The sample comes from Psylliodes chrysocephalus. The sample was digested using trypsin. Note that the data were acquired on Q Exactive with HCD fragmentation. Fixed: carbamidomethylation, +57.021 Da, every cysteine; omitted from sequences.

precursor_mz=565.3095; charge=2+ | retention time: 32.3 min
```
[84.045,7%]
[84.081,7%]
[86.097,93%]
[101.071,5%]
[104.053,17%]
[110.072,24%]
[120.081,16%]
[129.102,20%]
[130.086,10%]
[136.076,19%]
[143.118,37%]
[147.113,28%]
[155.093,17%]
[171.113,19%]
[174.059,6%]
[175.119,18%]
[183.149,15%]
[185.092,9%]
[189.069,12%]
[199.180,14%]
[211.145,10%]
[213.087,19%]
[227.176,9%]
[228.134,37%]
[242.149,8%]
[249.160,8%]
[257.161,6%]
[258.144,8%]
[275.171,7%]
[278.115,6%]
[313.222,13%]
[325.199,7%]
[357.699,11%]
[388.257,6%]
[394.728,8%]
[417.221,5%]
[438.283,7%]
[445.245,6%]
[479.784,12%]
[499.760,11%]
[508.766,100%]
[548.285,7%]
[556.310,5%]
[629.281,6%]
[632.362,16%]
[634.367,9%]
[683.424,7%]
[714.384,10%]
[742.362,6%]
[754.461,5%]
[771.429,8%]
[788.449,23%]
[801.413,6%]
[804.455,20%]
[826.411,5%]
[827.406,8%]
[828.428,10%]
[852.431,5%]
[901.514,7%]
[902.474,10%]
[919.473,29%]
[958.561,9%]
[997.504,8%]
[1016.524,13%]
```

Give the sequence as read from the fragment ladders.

Precursor: m/z 565.3095; charge: 2+; neutral mass: 1128.604 Da.

y series, read from the C-terminus, starting from water plus a proton (19.018):
y1 147.113: +128.095 = K
y2 275.171: +128.058 = Q
y3 388.257: +113.086 = L/I
y ion 804.455: +416.198 = an unassigned stretch
y ion 919.473: +115.018 = D
y ion 1016.524: +97.051 = P
MH+ - last y ion: 113.09 = L/I

b ladder from the N-terminus, baseline proton = 1.007:
b2 211.145: +210.138 = perhaps L/I + P (order unknown)
b ion 629.281: +418.136 = an unassigned stretch
b ion 742.362: +113.081 = L/I
The gap from the last b ion to the whole peptide (MH+, less water) is 369.24, which corresponds to an unassigned stretch

The complement of y 804.455 lies 303.12 from b 629.281: perhaps M(+15.99) + R (order unknown)

Partial sequence: LPD{303.12}LLQK. Any L could be I.

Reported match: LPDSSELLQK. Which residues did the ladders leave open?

SSE weighs 303.107, for the gap of 303.12.
Its calculated mass is 1128.603 Da, and the precursor gives 1128.604.

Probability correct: 0.99
Assignments: 84.045 [E-18 immonium]; 84.081 [K-17 immonium]; 86.097 [L/I immonium]; 101.071 [Q immonium]; 129.102 [y1-18]; 130.086 [y1-17]; 147.113 [y1]; 183.149 [a2]; 211.145 [b2]; 257.161 [y2-18]; 258.144 [y2-17]; 275.171 [y2]; 388.257 [y3]; 499.760 [y9-18^2]; 508.766 [y9^2]; 556.310 [prec-18^2]; 629.281 [b6]; 742.362 [b7]; 804.455 [y7]; 919.473 [y8]; 1016.524 [y9]